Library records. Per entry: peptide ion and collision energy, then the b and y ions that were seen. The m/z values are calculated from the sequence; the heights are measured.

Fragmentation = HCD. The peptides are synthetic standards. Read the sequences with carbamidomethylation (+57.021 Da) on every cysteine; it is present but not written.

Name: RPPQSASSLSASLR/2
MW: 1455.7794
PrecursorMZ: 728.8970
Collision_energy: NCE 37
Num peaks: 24
175.119 100 y1+
288.203 3 y2+
406.206 3 b8++
446.272 4 y4+
479.272 4 b4+
506.265 17 b10++
533.304 5 y5+
602.320 15 y12++
637.342 5 b6+
650.846 88 y13++
724.374 4 b7+
733.420 10 y7+
811.406 26 b8+
820.452 10 y8+
891.489 18 y9+
924.490 22 b9+
978.521 32 y10+
1011.522 17 b10+
1082.559 20 b11+
1106.580 15 y11+
1169.591 20 b12+
1203.633 52 y12+
1282.675 24 b13+
1300.686 81 y13+

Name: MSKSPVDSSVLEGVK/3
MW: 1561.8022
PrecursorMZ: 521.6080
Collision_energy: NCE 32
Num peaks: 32
147.113 28 y1+
219.080 10 b2+
246.181 4 y2+
266.133 12 b5++
273.168 4 y5++
303.203 36 y3+
315.668 3 b6++
322.703 4 y6++
347.175 6 b3+
373.181 10 b7++
409.735 1 y8++
416.697 4 b8++
432.245 34 y4+
434.207 15 b4+
460.213 1 b9++
531.260 16 b5+
545.329 100 y5+
565.309 9 y11++
608.825 9 y12++
630.328 9 b6+
644.398 52 y6+
672.872 6 y13++
716.388 26 y14++
731.430 43 y7+
745.355 10 b7+
818.462 39 y8+
919.419 8 b9+
933.489 56 y9+
1018.487 3 b10+
1032.557 5 y10+
1129.610 21 y11+
1216.642 12 y12+

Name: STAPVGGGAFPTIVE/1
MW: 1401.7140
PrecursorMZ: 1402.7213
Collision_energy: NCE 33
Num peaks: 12
148.060 2 y1+
247.129 11 y2+
260.124 4 b3+
357.177 9 b4+
360.213 6 y3+
461.261 3 y4+
558.313 100 y5+
627.310 8 b8+
698.347 15 b9+
705.382 16 y6+
845.415 9 b10+
1143.604 2 y12+

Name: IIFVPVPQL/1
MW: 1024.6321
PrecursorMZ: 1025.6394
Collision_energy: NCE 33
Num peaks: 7
227.175 41 b2+
260.160 6 y2+
357.213 100 y3+
374.244 39 b3+
473.312 4 b4+
553.334 6 y5+
570.365 6 b5+

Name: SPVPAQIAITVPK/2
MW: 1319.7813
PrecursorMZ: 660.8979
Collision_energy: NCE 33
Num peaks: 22
147.113 9 y1+
185.092 99 b2+
244.166 91 y2+
284.160 45 b3+
343.234 6 y3+
381.213 2 b4+
435.276 2 y8++
444.282 12 y4+
452.250 2 b5+
519.321 65 y10++
557.366 8 y5+
568.856 7 y11++
628.403 19 y6+
693.393 5 b7+
741.487 15 y7+
764.430 4 b8+
869.545 16 y8+
877.514 2 b9+
940.583 16 y9+
978.562 1 b10+
1037.635 100 y10+
1136.704 7 y11+

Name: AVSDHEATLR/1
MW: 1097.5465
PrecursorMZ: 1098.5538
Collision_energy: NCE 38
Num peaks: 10
171.113 8 b2+
175.119 44 y1+
288.203 11 y2+
389.251 6 y3+
460.288 31 y4+
510.231 37 b5+
639.273 49 b6+
710.310 25 b7+
726.389 100 y6+
811.358 12 b8+

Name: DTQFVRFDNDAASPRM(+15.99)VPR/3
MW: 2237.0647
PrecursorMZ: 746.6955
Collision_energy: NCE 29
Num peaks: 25
175.119 8 y1+
217.082 4 b2+
272.172 27 y2+
345.140 8 b3+
371.240 3 y3+
386.218 4 y6++
429.734 1 y7++
492.209 5 b4+
500.771 83 y9++
518.276 1 y4+
591.277 2 b5+
615.306 20 y11++
619.775 4 b10++
655.294 3 b11++
672.820 3 y12++
746.354 100 y13++
860.906 2 b15++
894.447 3 b7+
983.957 10 b17++
1009.474 11 b8+
1123.517 3 b9+
1238.544 25 b10+
1309.581 1 b11+
1380.618 1 b12+
1467.650 1 b13+

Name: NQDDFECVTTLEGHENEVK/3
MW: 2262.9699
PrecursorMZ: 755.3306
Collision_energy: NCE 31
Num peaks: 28
147.113 26 y1+
243.109 43 b2+
246.181 28 y2+
358.136 7 b3+
378.188 2 y6++
406.698 9 y7++
473.163 4 b4+
489.267 17 y4+
527.762 9 y9++
578.286 16 y10++
618.309 17 y5+
628.810 31 y11++
678.344 17 y12++
755.368 100 y6+
758.359 35 y13++
812.390 60 y7+
822.880 28 y14++
896.415 14 y15++
909.304 2 b7+
941.432 60 y8+
945.384 8 b16++
953.928 14 y16++
1011.441 28 y17++
1054.516 37 y9+
1155.564 40 y10+
1256.612 68 y11+
1355.680 13 y12+
1515.711 11 y13+

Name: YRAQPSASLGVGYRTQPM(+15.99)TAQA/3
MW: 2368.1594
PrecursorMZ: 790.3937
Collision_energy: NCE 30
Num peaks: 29
218.114 19 y2+
289.151 4 y3+
387.698 2 b7++
390.198 2 y4+
391.209 1 b3+
431.214 6 b8++
487.756 2 b9++
516.267 13 b10++
519.267 5 b4+
565.801 5 b11++
594.312 3 b12++
634.286 15 y6+
703.352 3 b6+
753.894 11 b14++
774.389 4 b7+
804.418 8 b15++
861.421 11 b8+
868.447 100 b16++
916.974 2 b17++
974.505 6 b9+
990.491 17 b18++
1019.494 5 y9+
1031.527 21 b10+
1041.015 11 b19++
1076.534 30 b20++
1130.595 2 b11+
1187.617 2 b12+
1239.579 4 y11+
1395.669 2 y13+

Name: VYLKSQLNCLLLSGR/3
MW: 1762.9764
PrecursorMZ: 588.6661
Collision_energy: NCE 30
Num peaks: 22
175.119 8 y1+
232.140 4 y2+
263.139 38 b2+
319.172 38 y3+
376.223 4 b3+
432.257 91 y4+
473.771 8 b8++
545.341 100 y5+
553.787 19 b9++
658.425 37 y6+
694.888 17 y12++
719.409 9 b6+
751.430 32 y13++
818.455 31 y7+
832.493 4 b7+
832.961 16 y14++
932.498 21 y8+
946.536 9 b8+
1045.582 3 y9+
1106.566 5 b9+
1219.650 3 b10+
1260.673 10 y11+

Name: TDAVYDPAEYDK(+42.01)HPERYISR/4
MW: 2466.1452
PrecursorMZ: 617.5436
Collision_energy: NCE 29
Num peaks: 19
175.119 2 y1+
217.082 43 b2+
288.119 41 b3+
387.187 11 b4+
460.751 10 y7++
502.588 3 y11+++
529.281 7 y8++
601.632 100 y14+++
614.333 24 y9++
639.974 10 y15+++
665.278 7 b6+
671.847 17 y10++
753.378 43 y11++
817.900 41 y12++
853.418 30 y13++
901.945 74 y14++
920.495 3 y7+
959.458 22 y15++
1040.990 12 y16++